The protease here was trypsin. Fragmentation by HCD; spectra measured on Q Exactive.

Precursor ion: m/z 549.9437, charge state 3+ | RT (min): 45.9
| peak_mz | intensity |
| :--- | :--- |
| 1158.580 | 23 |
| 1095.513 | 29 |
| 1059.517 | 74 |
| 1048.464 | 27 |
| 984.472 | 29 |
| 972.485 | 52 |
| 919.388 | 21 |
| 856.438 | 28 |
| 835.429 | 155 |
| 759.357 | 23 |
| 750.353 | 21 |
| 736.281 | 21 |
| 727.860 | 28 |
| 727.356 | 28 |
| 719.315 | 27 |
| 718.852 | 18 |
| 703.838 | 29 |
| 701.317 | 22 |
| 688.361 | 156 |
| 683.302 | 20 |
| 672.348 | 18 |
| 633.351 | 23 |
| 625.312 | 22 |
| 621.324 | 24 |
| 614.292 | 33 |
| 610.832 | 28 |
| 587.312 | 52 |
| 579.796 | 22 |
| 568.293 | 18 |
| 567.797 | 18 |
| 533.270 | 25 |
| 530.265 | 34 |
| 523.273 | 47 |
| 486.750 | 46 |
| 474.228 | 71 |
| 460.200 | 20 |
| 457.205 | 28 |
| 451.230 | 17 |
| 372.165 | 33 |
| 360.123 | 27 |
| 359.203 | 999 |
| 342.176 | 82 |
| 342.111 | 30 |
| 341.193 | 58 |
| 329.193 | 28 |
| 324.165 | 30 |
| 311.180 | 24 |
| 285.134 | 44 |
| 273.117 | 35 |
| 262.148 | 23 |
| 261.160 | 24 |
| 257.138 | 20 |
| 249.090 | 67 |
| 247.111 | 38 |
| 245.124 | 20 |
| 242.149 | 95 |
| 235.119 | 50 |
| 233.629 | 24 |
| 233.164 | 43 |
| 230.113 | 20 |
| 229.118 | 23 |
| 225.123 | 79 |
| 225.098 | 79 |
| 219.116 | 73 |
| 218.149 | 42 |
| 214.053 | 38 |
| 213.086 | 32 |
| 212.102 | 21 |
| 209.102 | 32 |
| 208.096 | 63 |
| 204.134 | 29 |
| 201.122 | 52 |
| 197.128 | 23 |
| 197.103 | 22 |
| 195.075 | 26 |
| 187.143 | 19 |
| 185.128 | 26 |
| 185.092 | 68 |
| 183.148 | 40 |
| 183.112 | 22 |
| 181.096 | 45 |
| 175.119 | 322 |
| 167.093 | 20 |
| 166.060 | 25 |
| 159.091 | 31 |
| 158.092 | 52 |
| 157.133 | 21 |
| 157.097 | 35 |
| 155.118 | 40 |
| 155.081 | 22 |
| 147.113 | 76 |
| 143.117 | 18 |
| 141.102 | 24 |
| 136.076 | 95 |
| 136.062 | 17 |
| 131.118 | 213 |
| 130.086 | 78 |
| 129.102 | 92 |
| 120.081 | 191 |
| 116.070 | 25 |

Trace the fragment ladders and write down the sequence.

The 3+ precursor ion, m/z 549.9437, has neutral mass 1646.809 Da.

With water plus a proton (19.018) as the starting point, the y ladder from the C-terminus reads:
y1 175.119: +156.101 = R
y2 262.148: +87.029 = S
y3 359.203: +97.055 = P
y4 474.228: +115.025 = D
y5 587.312: +113.084 = L/I
y6 688.361: +101.049 = T
y7 835.429: +147.068 = F
y8 972.485: +137.056 = H
y9 1059.517: +87.032 = S
y10 1158.580: +99.063 = V
Whole peptide (MH+) minus the last y ion: 489.24 = residues not identified by this step

Partial sequence: <gap 489.24>VSHFTLDPSR. L stands for leucine or isoleucine, which have the same mass.

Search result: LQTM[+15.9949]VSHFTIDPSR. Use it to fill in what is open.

489.24: LQTM[+15.9949], 489.226 by calculation
Total: 1646.809 Da calculated, 1646.809 Da from the precursor.

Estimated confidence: almost certain
Interpreted peaks: immonium F (120.081) | internal PS-CO (157.097) | y1-NH3 (158.092) | y1 (175.119) | internal PS (185.092) | internal SH-CO (197.103) | internal ID-CO (201.122) | internal QT-H2O (212.102) | internal DP (213.086) | internal M[+15.9949]V-CO (219.116) | internal SH (225.098) | b2-NH3 (225.123) | internal ID (229.118) | internal QT (230.113) | b2 (242.149) | y2-NH3 (245.124) | internal M[+15.9949]V (247.111) | internal TM[+15.9949] (249.090) | internal HF-CO (257.138) | y2 (262.148) | internal HF (285.134) | internal VSH (324.165) | y3-H2O (341.193) | y3-NH3 (342.176) | y3 (359.203) | internal SHF (372.165) | y4-NH3 (457.205) | y4 (474.228) | y8++ (486.750) | y9++ (530.265) | y10++ (579.796) | y5 (587.312) | y6 (688.361) | y12++ (703.838) | y13-NH3++ (759.357) | y7 (835.429) | y8 (972.485) | y9 (1059.517) | y10 (1158.580)